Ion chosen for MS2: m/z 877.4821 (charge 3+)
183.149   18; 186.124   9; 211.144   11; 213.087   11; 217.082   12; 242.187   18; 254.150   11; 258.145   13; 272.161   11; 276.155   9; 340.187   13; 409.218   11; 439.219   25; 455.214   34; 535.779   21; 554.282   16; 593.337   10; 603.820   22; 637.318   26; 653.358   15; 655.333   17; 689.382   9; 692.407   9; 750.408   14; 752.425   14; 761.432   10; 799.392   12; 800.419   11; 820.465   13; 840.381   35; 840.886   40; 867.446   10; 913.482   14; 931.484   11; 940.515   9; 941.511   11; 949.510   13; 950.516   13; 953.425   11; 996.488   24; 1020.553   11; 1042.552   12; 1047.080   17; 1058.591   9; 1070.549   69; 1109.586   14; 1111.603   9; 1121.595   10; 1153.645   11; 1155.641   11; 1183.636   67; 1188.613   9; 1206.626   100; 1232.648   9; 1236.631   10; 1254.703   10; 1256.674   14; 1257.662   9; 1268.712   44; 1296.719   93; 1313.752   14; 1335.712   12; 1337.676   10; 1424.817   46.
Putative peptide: (cam)-LTLGDREVELLKPIEDVTIYEK
Est. probability: 70%
Other candidates: another sequence or form - 30%
Peak annotations:
y2: 276.16
y3: 439.22
y5: 653.36
y6: 752.43
y7: 867.45
y8: 996.49
y9: 1109.59
y10: 1206.63
y10++: 603.82
b2: 272.16
b8: 941.51
b9: 1070.55
b9++: 535.78
b10: 1183.64
b11: 1296.72
b12: 1424.82
b13++: 761.43
y2-H2O: 258.15
y10-H2O: 1188.61
y16-H2O++: 950.52
b2-H2O: 254.15
a9: 1042.55
a10: 1155.64
internal PI-CO: 183.15
internal PI: 211.14
internal LK: 242.19
internal PIE: 340.19
internal PIED: 455.21
internal PIEDV: 554.28
internal PIEDVT: 655.33

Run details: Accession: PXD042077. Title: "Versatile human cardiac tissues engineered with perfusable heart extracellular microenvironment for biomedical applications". Organism: Sus scrofa domesticus. The sample: material: decellularized heart extracellular matrix hydrogel. The peptides come from proteins digested with trypsin. Spectra were recorded on Q Exactive HF using HCD fragmentation.